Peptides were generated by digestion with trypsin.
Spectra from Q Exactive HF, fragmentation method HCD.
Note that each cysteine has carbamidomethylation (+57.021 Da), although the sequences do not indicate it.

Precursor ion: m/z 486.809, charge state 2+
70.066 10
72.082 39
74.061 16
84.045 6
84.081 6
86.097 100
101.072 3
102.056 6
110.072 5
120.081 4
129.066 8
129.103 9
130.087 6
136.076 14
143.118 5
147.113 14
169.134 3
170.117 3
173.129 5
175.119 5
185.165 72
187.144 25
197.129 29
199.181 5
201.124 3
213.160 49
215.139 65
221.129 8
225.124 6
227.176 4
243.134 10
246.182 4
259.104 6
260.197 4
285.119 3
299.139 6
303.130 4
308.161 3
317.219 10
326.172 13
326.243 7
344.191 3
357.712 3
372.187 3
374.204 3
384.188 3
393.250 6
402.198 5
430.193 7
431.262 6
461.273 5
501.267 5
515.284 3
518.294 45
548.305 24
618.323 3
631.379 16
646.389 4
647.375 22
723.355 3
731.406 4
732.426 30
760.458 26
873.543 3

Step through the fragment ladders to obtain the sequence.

For precursor m/z 486.809 and charge 2+: neutral mass 971.603 Da.

We read the y series from the C-terminus, starting from water plus a proton (19.018):
y1 147.113: +128.095 = K
y2 246.182: +99.069 = V
y3 317.219: +71.037 = A
y5 461.273: +144.054 = possibly G + S (order not shown)
y6 548.305: +87.032 = S
y7 647.375: +99.070 = V
y8 760.458: +113.083 = L/I
y9 873.543: +113.085 = L/I
Last y ion to MH+: 99.07 = V

b-ion ladder, read starting at the N-terminus, from a single proton (1.007):
b2 213.160: +212.153 = possibly L/I + V (order not shown)
b3 326.243: +113.083 = L/I

The steps fix VLLVS<144.054>AVK, where a mass stands for residues that they leave open. L is written for L/I.

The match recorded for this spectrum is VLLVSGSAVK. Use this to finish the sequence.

144.054 = GS (calculated 144.053)
Peptide mass: 971.602 Da (calculated).

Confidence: 0.99
Peak assignments: imm. V (72.08), imm. K-NH3 (84.08), imm. L/I (86.10), y1-H2O (129.10), y1-NH3 (130.09), y1 (147.11), a2 (185.17), int LL-CO (199.18), b2 (213.16), int LL (227.18), y2 (246.18), int SGSA (303.13), y3 (317.22), b3 (326.24), y5 (461.27), y6 (548.31), y7 (647.38), y8 (760.46), y9 (873.54)
Probably co-isolated: EITLSNGLK, 2+, precursor 487.78. Ions: b2 (243.13), y2 (260.20), y4 (431.26), y5 (518.29), y6 (631.38), y7 (732.43)